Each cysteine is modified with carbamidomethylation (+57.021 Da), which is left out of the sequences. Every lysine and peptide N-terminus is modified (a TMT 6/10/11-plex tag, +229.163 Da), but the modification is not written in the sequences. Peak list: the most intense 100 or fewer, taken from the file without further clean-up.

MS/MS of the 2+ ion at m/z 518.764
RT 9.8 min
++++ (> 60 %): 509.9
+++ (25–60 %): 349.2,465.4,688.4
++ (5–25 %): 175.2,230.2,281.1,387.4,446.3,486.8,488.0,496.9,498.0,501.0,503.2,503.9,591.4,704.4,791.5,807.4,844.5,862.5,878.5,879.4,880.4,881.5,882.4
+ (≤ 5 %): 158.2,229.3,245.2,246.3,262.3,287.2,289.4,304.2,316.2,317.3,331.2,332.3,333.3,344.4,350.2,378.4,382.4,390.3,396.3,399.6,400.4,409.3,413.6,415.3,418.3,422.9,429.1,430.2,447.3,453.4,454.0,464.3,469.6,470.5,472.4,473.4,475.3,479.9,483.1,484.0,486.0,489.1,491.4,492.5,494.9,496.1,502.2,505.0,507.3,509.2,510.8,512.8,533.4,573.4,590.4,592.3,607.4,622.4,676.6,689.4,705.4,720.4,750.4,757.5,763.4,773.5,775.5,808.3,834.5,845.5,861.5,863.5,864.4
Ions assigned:
158.2 y1-NH3+
175.2 y1+
317.3 b1+
418.3 a2+
446.3 b2+
509.9 parent-H2O++
533.4 b3+
590.4 b4+
591.4 y6+
592.3 y6+ M+1
704.4 b5+
705.4 b5+ M+1
720.4 y7+
773.5 b6-H2O+
791.5 b6+
834.5 a7+
844.5 b7-H2O+
862.5 b7+
863.5 b7+ M+1
Best match: SESGNSAR (99%)
Mods: only the fixed ones | Chemical formula: C37[13C]4H70N13[15N]O17 | Explained intensity: 34% | Backbone bonds with an ion: 7 of 7 | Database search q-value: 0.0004 | Protein: CDKN2A-interacting protein (CDKN2AIP, Q9NXV6) | Neutral mass: 1035.513 Da | Residues whose order the peaks leave open: none

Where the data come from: The sample originates from Homo sapiens. Digestion: trypsin. Instrument = Orbitrap Fusion Lumos; fragmentation = CID. Low-resolution MS/MS; allow 0.5 m/z on fragment masses.